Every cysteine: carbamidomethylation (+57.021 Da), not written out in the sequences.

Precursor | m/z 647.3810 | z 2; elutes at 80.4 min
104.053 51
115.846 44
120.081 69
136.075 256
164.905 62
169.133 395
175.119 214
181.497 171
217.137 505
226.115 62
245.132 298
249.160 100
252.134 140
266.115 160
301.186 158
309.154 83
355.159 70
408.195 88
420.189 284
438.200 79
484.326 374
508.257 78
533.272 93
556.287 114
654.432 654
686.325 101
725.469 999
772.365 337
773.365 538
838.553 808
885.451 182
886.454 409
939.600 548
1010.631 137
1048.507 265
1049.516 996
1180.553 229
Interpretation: EGPATLAGLPLVR
Confidence: 0.99
Mods: none
Error: +1.7 ppm
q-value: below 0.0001
Taxon: Toxoplasma gondii
Peak assignments:
104.053 51 n/a
115.846 44 n/a
120.081 69 n/a
136.075 256 n/a
164.905 62 n/a
169.133 395 n/a
175.119 214 y1
181.497 171 n/a
217.137 505 n/a
226.115 62 n/a
245.132 298 n/a
249.160 100 n/a
252.134 140 n/a
266.115 160 b3-H2O
301.186 158 n/a
309.154 83 n/a
355.159 70 b4
408.195 88 n/a
420.189 284 n/a
438.200 79 b5-H2O
484.326 374 y4
508.257 78 n/a
533.272 93 n/a
556.287 114 n/a
654.432 654 y6
686.325 101 n/a
725.469 999 y7
772.365 337 n/a
773.365 538 n/a
838.553 808 y8
885.451 182 n/a
886.454 409 n/a
939.600 548 y9
1010.631 137 y10
1048.507 265 n/a
1049.516 996 n/a
1180.553 229 n/a

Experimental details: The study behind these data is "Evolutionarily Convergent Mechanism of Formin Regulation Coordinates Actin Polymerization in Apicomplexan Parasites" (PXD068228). Sample species: Toxoplasma gondii ME49. Conditions of this sample: strain: ME49; extract: in-gel tryptic digest. Cleavage enzyme: trypsin. Instrument | Orbitrap Eclipse.